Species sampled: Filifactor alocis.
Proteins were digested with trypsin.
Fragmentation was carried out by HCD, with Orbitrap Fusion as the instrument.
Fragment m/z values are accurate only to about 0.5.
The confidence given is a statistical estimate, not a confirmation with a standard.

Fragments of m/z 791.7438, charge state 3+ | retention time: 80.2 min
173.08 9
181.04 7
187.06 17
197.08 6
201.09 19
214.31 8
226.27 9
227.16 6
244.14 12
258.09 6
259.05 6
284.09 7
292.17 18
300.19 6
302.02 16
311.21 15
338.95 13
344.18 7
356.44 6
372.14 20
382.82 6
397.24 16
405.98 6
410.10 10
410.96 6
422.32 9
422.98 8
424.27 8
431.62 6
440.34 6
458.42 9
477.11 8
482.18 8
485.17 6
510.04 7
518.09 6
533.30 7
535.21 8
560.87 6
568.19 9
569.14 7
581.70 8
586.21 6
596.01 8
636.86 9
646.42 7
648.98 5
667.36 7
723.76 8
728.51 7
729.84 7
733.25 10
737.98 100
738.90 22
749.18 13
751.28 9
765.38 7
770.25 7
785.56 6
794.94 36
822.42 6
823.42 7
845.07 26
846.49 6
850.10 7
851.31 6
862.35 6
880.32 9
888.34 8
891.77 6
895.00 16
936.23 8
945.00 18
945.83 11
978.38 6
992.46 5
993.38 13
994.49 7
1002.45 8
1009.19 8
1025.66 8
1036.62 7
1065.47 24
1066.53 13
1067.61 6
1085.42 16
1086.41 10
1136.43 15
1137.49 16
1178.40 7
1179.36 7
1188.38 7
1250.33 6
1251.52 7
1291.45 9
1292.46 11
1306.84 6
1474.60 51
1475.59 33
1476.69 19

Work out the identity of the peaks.
b3 at 244.14, b4 at 372.14, b5 at 485.17, y4 at 535.21, b6-H2O at 568.19, b6 at 586.21, b7-H2O at 667.36, y13++ at 737.98, y6 at 765.38, y15++ at 845.07, y7-NH3 at 862.35, y17++ at 945.00, y8 at 1065.47, y8 isotope at 1066.53, y9 at 1136.43, y13 at 1474.60, y13 isotope at 1475.59

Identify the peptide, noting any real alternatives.
GGEQLTVTLPAGIAWNETEMKK
Chance of being right: 99%

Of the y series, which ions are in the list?
y4, y6, y8, y9, y13, y15 and y17.

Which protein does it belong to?
Copper amine oxidase domain protein (HMPREF0389_01546, D6GTV7), residues 181 to 202.

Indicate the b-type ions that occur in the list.
b3, b4, b5 and b6.